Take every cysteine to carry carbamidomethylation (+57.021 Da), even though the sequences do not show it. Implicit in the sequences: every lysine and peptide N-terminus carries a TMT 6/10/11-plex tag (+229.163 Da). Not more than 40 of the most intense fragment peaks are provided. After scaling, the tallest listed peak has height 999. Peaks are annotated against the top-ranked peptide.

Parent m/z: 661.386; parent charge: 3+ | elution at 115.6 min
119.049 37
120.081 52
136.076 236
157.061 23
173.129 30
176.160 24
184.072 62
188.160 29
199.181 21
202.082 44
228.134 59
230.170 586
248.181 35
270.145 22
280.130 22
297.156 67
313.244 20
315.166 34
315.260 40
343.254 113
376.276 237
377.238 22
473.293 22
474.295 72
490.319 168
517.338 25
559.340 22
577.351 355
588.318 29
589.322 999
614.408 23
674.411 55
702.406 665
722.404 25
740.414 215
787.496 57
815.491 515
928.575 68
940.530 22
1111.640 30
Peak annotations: y1 (376.276) | y2 (490.319) | y3 (577.351) | y4 (740.414) | y6 (940.530) | b1 (343.254) | b2 (474.295) | b3 (589.322) | b4 (702.406) | b5 (815.491) | b6 (928.575) | y2-NH3 (473.293) | y3-H2O (559.340) | y4-H2O (722.404) | b8-H2O (1111.640) | a1 (315.260) | a4 (674.411) | a5 (787.496) | int. NS-H2O (184.072) | int. NS (202.082) | int. IN (228.134) | int. INS-H2O (297.156) | int. INS (315.166) | imm(Y) (136.076) | tag ion (230.170)
Candidates, best first:
* LMDIIINSLYSNK (0.99)
Elemental formula: C84[13C]8H154N18[15N]2O25S | Monoisotopic mass: 1981.1324 Da | Backbone bonds with an ion: 11 of 12 | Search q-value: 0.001 | Order taken from the database: S8-L9

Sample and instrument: The proteins had been digested by trypsin. The measurements used Q Exactive as the mass spectrometer and HCD for fragmentation.